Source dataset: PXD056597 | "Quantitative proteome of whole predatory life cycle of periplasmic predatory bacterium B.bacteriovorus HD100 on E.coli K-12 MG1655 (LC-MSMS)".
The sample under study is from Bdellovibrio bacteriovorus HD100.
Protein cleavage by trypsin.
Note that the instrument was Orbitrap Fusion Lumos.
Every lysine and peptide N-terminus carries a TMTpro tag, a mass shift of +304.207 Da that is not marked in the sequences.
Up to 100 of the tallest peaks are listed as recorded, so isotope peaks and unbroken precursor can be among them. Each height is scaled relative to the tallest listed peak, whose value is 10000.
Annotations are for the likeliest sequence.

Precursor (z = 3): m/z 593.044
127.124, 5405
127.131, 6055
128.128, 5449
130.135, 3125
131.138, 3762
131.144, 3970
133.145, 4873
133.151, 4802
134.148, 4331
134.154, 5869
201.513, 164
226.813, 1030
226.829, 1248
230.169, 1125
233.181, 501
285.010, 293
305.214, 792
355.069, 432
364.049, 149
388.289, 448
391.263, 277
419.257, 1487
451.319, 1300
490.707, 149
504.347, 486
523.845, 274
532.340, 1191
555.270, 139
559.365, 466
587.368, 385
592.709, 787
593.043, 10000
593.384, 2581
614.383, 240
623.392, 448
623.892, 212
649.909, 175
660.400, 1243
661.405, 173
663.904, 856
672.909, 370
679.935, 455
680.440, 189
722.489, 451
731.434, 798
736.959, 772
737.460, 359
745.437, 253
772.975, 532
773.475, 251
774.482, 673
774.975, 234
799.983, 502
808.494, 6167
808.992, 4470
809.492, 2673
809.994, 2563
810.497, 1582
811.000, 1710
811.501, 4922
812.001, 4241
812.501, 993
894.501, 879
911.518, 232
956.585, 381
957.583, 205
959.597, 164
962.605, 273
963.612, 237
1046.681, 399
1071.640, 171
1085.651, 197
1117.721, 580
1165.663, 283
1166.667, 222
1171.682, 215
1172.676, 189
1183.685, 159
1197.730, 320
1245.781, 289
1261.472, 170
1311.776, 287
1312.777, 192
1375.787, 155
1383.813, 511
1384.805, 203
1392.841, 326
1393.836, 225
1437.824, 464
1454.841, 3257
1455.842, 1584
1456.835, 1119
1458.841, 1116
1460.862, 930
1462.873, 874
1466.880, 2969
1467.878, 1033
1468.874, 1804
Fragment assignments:
| m/z | ion |
|---|---|
| 127.124 | reporter |
| 127.131 | reporter |
| 128.128 | reporter |
| 130.135 | reporter |
| 131.138 | reporter |
| 131.144 | reporter |
| 133.145 | reporter |
| 133.151 | reporter |
| 134.148 | reporter |
| 134.154 | reporter |
| 305.214 | whole tag |
| 391.263 | a1 |
| 419.257 | b1 |
| 451.319 | y1 |
| 504.347 | a2 |
| 523.845 | y3++ |
| 532.340 | b2 |
| 559.365 | y4++ |
| 587.368 | prec-NH3+++ |
| 593.043 | prec+++ |
| 623.392 | y5++ |
| 623.892 | y5++ isotope |
| 660.400 | b3 |
| 661.405 | b3 isotope |
| 663.904 | b6++ |
| 679.935 | y6++ |
| 680.440 | y6++ isotope |
| 731.434 | b4 |
| 894.501 | b5 |
| 1046.681 | y3 |
| 1117.721 | y4 |
| 1245.781 | y5 |
Putative IDs:
1) NIQAYKK, probability 0.99
Modified residues: only the fixed ones; Chemical formula: C63[13C]21H140N14[15N]6O20; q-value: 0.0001; Protein match: Putative actin-binding protein (Bd0697, Q6MPZ1); Observed mass: 1776.110 Da; Residues whose order the peaks leave open: none